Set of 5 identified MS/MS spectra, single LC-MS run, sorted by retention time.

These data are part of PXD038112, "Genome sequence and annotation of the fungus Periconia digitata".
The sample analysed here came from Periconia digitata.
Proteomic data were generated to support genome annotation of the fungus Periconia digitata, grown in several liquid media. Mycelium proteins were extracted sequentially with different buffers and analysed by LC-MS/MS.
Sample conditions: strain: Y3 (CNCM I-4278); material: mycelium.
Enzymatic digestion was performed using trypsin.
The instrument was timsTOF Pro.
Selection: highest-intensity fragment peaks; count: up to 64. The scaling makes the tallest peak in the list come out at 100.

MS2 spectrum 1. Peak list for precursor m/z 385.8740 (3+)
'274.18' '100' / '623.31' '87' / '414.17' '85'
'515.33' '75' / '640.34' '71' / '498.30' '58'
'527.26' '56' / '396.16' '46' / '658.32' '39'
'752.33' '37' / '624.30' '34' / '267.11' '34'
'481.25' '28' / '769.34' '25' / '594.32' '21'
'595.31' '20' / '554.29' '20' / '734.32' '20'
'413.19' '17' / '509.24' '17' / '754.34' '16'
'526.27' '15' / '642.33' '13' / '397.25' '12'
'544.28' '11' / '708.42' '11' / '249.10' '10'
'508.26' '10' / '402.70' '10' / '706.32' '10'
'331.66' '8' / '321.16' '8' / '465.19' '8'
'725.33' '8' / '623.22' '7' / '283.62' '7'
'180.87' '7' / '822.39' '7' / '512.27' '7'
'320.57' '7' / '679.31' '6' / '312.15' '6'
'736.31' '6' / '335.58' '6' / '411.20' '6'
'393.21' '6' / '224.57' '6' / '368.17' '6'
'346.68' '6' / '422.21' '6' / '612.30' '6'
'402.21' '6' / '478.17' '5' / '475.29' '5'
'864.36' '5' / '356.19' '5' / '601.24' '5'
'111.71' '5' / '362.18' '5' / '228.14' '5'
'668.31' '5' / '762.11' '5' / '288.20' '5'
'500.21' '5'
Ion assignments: y2 at 274.18 | y4 at 515.33 | b2 at 267.11 | b3 at 414.17 | b4 at 527.26 | b5²⁺ at 321.16 | y4-NH3 at 498.30 | b2-H2O at 249.10 | b3-H2O at 396.16 | b4-H2O at 509.24 | b5-H2O²⁺ at 312.15 | b6-NH3 at 752.33 | internal INQ at 356.19
Proposed peptides:
#1 EHFINQLVR: 0.95
Bonds covered: 5 of 8
Organism: Periconia digitata

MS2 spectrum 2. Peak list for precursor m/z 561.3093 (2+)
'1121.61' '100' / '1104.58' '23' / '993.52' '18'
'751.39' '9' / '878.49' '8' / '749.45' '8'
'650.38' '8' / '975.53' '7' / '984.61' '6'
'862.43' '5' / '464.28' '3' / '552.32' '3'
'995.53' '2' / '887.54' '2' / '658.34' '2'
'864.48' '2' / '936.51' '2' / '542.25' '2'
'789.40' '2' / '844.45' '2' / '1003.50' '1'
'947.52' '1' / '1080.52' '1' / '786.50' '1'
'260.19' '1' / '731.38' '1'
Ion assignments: y2 at 260.19 | y4 at 464.28 | y6 at 650.38 | y7 at 749.45 | y8 at 878.49 | y9 at 993.52 | b6 at 658.34 | b8 at 862.43 | b9 at 975.53 | b5-NH3 at 542.25 | a9 at 947.52 | precursor at 1121.61
Proposed peptides:
#1 KDEVSVFGLK: 0.99
Bonds covered: 7 of 9
Organism: Periconia digitata

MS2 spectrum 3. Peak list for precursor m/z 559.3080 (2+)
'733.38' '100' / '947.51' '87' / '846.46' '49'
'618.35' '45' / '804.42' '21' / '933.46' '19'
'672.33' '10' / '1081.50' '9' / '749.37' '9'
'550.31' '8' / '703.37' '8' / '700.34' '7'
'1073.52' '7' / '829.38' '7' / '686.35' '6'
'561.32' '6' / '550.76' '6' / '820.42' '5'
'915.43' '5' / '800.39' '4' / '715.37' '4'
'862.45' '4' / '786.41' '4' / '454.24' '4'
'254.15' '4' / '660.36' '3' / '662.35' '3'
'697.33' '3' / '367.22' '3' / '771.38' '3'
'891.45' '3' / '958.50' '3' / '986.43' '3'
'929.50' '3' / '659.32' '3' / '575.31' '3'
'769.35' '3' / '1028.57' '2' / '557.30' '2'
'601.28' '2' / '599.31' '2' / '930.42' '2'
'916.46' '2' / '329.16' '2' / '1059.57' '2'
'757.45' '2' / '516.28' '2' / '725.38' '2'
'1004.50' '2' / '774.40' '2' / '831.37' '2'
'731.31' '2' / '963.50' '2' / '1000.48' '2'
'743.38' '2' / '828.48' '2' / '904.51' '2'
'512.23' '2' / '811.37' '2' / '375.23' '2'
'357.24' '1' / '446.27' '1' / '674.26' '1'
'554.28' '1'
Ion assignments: y3 at 375.23 | y6 at 618.35 | y7 at 733.38 | y8 at 846.46 | y9 at 947.51 | y7-H2O at 715.37 | y9-H2O at 929.50 | y10-H2O at 1028.57 | b3-H2O at 254.15 | b8-H2O at 725.38 | precursor-H2O²⁺ at 550.31
Proposed peptides:
#1 AVTLDGSVISR: 0.99
Bonds covered: 5 of 10
Organism: Periconia digitata
Probable second peptide in the scan: DAETQEWLK, charge 2, m/z 560.27; its peaks: y3 at 446.27 | y4 at 575.31 | b6 at 674.26 | y6 at 804.42 | y7 at 933.46 | y8 at 1004.50

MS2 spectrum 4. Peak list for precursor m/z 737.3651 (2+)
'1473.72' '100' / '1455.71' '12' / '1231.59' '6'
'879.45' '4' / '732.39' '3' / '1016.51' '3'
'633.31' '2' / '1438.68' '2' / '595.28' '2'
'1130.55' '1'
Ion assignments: y5 at 633.31 | y7 at 879.45 | y8 at 1016.51 | y9 at 1130.55 | y10 at 1231.59 | b5 at 595.28 | precursor at 1473.72
Proposed peptides:
#1 EITNHFVSELER: 0.99
Bonds covered: 5 of 11
Organism: Periconia digitata

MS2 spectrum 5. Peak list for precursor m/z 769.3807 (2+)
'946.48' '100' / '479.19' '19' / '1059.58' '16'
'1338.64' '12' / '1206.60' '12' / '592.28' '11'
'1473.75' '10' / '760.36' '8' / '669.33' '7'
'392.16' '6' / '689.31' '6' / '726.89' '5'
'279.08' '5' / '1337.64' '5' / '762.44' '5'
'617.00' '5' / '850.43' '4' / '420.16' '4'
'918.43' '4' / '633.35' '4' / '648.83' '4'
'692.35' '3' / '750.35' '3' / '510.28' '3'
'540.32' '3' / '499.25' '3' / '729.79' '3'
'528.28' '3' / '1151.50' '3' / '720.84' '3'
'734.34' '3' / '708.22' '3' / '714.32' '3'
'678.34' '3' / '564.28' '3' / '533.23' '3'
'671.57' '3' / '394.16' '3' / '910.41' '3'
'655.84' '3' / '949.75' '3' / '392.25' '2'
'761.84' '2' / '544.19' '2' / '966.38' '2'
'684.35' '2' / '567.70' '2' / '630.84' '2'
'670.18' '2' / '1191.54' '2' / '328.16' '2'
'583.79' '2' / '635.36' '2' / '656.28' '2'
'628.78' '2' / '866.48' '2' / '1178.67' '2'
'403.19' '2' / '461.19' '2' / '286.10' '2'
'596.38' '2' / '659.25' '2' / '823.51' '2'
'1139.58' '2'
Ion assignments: y5 at 633.35 | y8 at 946.48 | y9 at 1059.58 | y10 at 1206.60 | y11 at 1337.64 | y11²⁺ at 669.33 | b4 at 479.19 | b5 at 592.28 | b4-H2O at 461.19 | b5-CH4SO at 528.28 | internal MM(+15.99) at 279.08
Proposed peptides:
#1 SLMM(+15.99)LPTDMEIIK: 0.90
Bonds covered: 5 of 12
Organism: Periconia digitata